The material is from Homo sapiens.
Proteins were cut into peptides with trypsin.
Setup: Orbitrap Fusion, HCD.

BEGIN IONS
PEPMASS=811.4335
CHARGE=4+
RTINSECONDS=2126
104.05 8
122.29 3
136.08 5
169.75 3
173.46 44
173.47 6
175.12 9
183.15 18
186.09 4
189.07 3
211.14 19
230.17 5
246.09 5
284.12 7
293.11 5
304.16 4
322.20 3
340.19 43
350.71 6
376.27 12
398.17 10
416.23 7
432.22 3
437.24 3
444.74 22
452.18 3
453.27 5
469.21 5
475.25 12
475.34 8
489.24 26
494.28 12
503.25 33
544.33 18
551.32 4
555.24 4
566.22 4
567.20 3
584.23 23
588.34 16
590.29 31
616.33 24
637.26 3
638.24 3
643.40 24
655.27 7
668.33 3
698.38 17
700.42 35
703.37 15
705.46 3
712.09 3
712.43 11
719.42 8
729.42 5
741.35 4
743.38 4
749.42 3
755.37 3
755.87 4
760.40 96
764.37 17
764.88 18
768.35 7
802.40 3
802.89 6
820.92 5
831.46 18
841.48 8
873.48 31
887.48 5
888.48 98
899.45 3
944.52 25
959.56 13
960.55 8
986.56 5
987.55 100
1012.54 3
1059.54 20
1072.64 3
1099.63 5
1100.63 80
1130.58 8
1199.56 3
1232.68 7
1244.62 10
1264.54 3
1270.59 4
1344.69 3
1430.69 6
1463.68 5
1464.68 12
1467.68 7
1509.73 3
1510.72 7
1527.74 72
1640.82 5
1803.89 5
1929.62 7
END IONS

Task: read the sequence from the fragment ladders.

Neutral mass 3241.705 Da (precursor m/z 811.4335, 4+).

Series: y; read from: C-terminus; start: water plus a proton (19.018):
y1 175.12: +156.10 = R
y2 304.16: +129.04 = E
y3 432.22: +128.06 = Q
y4 489.24: +57.02 = G
y5 590.29: +101.05 = T
y6 703.37: +113.08 = L/I
y7 760.40: +57.03 = G
y8 873.48: +113.08 = L/I
y9 944.52: +71.04 = A
y10 1059.54: +115.02 = D
y11 1130.58: +71.04 = A
y12 1244.62: +114.04 = N
y ion 1430.69: +186.07 = a gap that fits W, or A + D, or E + G (order open)
y ion 1527.74: +97.05 = P
y ion 1640.82: +113.08 = L/I
y ion 1803.89: +163.07 = Y
Step from the last y ion to MH+: 1438.82 = residues left unassigned

Beginning at a proton (1.007), read the b ions from the N-terminus:
b ion 544.33: +543.32 = residues left unassigned
b ion 643.40: +99.07 = V
b ion 700.42: +57.02 = G
b ion 831.46: +131.04 = M
b ion 888.48: +57.02 = G
b ion 987.55: +99.07 = V
b ion 1100.63: +113.08 = L/I

Given the precursor mass, the b ion at 1100.63 and the y ion at 1803.89 break bonds that are 339.20 apart: residues left unassigned

Reading, N- to C-terminus: (543.32 Da)VGMGVL(339.20 Da)YLP(186.07 Da)NADALGLTGQER (unresolved stretches are given as masses). L stands for leucine or isoleucine, which have the same mass.

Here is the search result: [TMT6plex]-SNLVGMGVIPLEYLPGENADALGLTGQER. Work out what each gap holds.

543.32 Da is [TMT6plex]-SNL, whose residues add up to 543.322.
339.20 Da is PLE, whose residues add up to 339.179.
186.07 Da is GE, whose residues add up to 186.064.
The peptide's calculated mass is 3241.686 Da.

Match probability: 99%
Annotated peaks:
m/z 175.12: y(1)+ +R
m/z 304.16: y(2)+ +E
m/z 432.22: y(3)+ +Q
m/z 489.24: y(4)+ +G
m/z 590.29: y(5)+ +T
m/z 703.37: y(6)+ +L
m/z 760.40: y(7)+ +G
m/z 873.48: y(8)+ +L
m/z 437.24: y(8)++
m/z 944.52: y(9)+ +A
m/z 1059.54: y(10)+ +D
m/z 1130.58: y(11)+ +A
m/z 1244.62: y(12)+ +N
m/z 1430.69: y(14)+ +GE
m/z 1527.74: y(15)+ +P
m/z 764.37: y(15)++
m/z 1640.82: y(16)+ +L
m/z 820.92: y(16)++
m/z 1803.89: y(17)+ +Y
m/z 544.33: b(3)+ +[TMT6plex]-SNL
m/z 643.40: b(4)+ +V
m/z 700.42: b(5)+ +G
m/z 831.46: b(6)+ +M
m/z 888.48: b(7)+ +G
m/z 987.55: b(8)+ +V
m/z 1100.63: b(9)+ +I
m/z 1509.73: y(15)-H2O+
m/z 1510.72: y(15)-NH3+
m/z 755.37: y(15)-H2O++
m/z 755.87: y(15)-NH3++
m/z 1072.64: a(9)+
m/z 183.15: internal IP-CO
m/z 186.09: internal NA
m/z 189.07: internal GM
m/z 211.14: internal IP
m/z 246.09: internal GMG
m/z 284.12: internal PGE
m/z 293.11: internal EY
m/z 340.19: internal PLE
m/z 398.17: internal PGEN
m/z 453.27: internal IPLE
m/z 469.21: internal PGENA
m/z 503.25: internal PLEY
m/z 584.23: internal PGENAD
m/z 616.33: internal PLEYL
m/z 104.05: M immonium
m/z 136.08: Y immonium
m/z 230.17: cleaved tag
m/z 764.88: y(15)++ 13C